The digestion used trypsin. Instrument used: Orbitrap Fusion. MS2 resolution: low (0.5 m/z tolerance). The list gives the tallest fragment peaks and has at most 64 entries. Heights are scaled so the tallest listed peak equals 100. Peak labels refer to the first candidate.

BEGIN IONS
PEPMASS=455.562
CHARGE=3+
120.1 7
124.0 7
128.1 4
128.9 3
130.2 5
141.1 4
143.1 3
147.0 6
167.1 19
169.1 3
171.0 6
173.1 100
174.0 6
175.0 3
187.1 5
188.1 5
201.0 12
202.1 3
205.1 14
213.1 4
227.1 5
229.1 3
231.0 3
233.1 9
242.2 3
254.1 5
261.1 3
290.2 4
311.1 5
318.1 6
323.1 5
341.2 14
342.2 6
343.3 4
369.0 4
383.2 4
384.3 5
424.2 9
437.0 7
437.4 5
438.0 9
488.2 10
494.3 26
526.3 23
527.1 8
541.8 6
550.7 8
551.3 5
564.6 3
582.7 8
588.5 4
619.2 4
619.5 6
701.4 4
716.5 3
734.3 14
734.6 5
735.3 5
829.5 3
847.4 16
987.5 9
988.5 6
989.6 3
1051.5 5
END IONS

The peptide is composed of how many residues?
It has 11 residues.

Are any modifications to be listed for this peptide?
Yes; oxidation on M5 and carbamidomethylation on H10.

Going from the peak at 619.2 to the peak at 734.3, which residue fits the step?
Gap of 115.1 observed, consistent with residue mass 115.0 for aspartate (D).

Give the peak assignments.
y1: 147.0
y2: 341.2
y2^2+: 171.0
y3: 488.2
y4: 619.2
y5: 734.3
y6: 847.4
y6^2+: 424.2
y8: 1051.5
y8^2+: 526.3
y9^2+: 582.7
b2: 201.0
y2-18: 323.1
a2: 173.1
immonium F: 120.1

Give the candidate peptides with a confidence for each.
SIIGM(ox)IDMFH(cam)K
Estimated confidence: probable
Could also be: none

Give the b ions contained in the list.
b2.

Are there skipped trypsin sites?
No.

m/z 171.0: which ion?
The identity of the m/z 171.0 peak is y2^2+: the last 2 residues (HK), charge 2+.

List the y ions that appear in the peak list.
y1, y2, y3, y4, y5, y6, y8 and y9.